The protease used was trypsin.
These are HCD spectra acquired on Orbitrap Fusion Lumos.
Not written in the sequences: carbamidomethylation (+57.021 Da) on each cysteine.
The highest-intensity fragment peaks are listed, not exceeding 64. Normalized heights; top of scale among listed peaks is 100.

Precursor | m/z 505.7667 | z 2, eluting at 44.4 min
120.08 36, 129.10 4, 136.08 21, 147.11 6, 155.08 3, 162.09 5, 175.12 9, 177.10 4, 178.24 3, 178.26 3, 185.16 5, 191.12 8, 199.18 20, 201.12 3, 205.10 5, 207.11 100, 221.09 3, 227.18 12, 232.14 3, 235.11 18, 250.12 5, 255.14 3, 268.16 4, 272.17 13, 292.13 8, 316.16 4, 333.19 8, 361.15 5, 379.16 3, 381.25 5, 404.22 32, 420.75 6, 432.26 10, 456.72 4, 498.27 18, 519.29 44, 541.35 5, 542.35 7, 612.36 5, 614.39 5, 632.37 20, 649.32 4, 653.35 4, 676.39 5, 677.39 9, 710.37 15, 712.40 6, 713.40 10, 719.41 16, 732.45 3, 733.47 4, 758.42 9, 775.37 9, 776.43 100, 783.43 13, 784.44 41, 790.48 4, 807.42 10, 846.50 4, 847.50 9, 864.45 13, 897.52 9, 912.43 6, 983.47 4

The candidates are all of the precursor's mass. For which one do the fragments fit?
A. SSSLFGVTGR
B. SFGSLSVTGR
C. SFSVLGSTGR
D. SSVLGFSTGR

Option B. Count the b and y ions that match: 4 for A, 11 for B, 5 for C and 3 for D.

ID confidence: 99%
Interpreted peaks: 776.43 [y8]; 207.11 [a2]; 519.29 [y5]; 120.08 [imm F]; 632.37 [y6]; 235.11 [b2]; 719.41 [y7]; 432.26 [y4]; 175.12 [y1]; 758.42 [y8-H2O]; 333.19 [y3]; 292.13 [b3]; 361.15 [b4-H2O]; 205.10 [FG internal]; 177.10 [FG-CO internal]; 316.16 [y3-NH3]; 379.16 [b4]; 232.14 [y2]; 201.12 [SL internal]